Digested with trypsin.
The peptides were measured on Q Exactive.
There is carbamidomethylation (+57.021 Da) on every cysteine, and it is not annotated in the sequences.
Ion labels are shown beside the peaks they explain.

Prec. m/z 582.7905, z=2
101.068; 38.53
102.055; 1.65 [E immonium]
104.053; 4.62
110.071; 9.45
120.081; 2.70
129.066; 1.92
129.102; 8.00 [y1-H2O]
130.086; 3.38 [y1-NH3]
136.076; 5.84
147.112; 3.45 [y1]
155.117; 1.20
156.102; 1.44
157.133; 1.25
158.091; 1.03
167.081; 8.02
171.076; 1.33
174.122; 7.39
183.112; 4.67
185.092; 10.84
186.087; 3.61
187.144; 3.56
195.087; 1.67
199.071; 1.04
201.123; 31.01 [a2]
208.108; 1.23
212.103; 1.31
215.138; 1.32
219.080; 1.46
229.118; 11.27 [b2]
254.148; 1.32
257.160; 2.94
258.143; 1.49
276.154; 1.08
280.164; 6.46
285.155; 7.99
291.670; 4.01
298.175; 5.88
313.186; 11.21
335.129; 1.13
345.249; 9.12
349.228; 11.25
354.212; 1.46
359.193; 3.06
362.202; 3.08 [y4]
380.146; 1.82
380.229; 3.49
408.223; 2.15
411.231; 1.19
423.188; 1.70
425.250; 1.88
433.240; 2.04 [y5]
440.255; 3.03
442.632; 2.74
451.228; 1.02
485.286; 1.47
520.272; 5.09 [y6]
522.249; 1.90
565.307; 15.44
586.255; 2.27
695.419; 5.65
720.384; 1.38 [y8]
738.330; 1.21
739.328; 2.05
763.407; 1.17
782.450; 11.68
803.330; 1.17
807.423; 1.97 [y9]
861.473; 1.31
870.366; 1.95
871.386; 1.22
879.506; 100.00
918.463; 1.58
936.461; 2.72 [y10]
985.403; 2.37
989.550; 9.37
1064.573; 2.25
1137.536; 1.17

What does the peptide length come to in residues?
It has 12 residues.

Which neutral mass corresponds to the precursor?
Neutral mass = 2 × (m/z − 1.00728) = 1163.566 Da.

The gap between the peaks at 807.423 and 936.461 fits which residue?
Delta = 129.038; match: glutamate (E) (residue mass 129.043).

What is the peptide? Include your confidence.
  DIESSISAGGTK (99%)

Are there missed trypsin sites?
No, none.